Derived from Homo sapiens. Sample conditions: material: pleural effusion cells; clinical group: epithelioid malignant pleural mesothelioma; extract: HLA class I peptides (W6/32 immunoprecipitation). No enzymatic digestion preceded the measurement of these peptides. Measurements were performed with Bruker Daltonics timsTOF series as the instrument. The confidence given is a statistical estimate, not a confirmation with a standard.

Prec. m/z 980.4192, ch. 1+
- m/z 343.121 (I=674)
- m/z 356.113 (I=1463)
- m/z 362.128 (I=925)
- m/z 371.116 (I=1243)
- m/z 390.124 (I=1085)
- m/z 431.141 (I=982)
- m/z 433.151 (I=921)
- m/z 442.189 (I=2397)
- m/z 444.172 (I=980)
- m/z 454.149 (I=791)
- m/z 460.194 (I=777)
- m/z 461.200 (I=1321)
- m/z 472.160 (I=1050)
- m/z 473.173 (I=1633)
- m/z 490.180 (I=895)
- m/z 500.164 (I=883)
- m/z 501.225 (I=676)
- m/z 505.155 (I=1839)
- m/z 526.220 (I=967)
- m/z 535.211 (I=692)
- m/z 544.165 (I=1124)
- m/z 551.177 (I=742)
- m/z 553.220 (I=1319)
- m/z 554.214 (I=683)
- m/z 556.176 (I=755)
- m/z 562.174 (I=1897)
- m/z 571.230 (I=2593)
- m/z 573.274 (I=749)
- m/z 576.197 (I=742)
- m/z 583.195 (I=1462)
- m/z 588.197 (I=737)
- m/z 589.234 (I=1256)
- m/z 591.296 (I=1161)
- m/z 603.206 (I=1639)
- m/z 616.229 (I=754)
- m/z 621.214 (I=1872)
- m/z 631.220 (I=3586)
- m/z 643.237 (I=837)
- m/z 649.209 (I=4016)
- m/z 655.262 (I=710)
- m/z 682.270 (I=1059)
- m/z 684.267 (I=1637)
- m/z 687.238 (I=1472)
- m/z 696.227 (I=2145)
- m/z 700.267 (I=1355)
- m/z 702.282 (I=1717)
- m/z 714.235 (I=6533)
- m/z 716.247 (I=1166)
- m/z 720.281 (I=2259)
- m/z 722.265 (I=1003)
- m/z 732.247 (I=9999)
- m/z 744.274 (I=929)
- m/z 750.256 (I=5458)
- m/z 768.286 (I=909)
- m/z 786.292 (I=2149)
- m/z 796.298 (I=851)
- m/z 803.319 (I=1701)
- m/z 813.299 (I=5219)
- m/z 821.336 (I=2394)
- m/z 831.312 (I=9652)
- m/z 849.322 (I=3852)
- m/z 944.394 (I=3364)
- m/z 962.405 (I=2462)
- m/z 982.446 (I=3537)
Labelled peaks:
732.247 → b7-H2O
831.312 → b8-H2O
750.256 → b7
649.209 → b6
849.322 → b8
962.405 → prec-H2O
821.336 → a8
562.174 → b5
621.214 → a6
505.155 → b4
591.296 → y6
544.165 → b5-H2O
390.124 → b3
722.265 → a7
431.141 → internal EEDG
Sequence: MEEDGSTVL
Confidence: 99%
Modifications: none | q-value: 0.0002 | Observed mass: 979.412 Da